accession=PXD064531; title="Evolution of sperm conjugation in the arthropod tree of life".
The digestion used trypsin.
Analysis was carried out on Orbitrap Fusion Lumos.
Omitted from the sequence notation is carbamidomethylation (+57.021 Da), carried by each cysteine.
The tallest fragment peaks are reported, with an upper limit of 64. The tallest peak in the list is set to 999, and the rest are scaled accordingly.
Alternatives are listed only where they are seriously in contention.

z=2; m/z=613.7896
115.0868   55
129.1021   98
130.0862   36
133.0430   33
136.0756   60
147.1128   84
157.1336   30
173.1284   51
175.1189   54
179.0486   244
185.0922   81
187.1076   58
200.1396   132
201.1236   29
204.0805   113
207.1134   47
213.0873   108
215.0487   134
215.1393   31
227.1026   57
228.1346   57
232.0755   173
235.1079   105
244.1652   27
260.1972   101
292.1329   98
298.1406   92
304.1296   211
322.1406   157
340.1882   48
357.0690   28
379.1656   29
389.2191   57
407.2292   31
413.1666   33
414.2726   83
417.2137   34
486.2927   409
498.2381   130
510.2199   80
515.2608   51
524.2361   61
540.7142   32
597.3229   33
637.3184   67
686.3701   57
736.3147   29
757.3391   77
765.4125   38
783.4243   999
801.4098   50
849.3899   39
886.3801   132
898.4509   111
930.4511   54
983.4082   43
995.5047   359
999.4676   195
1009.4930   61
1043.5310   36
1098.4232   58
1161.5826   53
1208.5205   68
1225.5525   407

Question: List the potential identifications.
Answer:
1. ACPDPAEPEIK, confident, 99%

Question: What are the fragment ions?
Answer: 147.1128 is y(1); 260.1972 is y(2); 486.2927 is y(4); 686.3701 is y(6); 783.4243 is y(7); 898.4509 is y(8); 995.5047 is y(9); 232.0755 is b(2); 129.1021 is y(1)-H2O; 130.0862 is y(1)-NH3; 597.3229 is y(5)-H2O; 765.4125 is y(7)-H2O; 204.0805 is a(2); 298.1406 is int(PAE); 340.1882 is int(PEI); 413.1666 is int(DPAE); 510.2199 is int(PDPAE); 524.2361 is int(PAEPE); 637.3184 is int(PAEPEI); 133.0430 is C(cam) immonium

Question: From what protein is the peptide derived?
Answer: Uncharacterized protein (g.45434, A0A1B6EJI8, Cuerna arida), residues 34 to 44; it is shared, with other genes numbering 1.

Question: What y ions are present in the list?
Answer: y1, y2, y4, y6, y7, y8 and y9.

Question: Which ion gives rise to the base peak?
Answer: The signal at m/z 783.4243 is annotated y(7): the last 7 residues (PAEPEIK), charge 1+.

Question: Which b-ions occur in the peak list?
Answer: b2.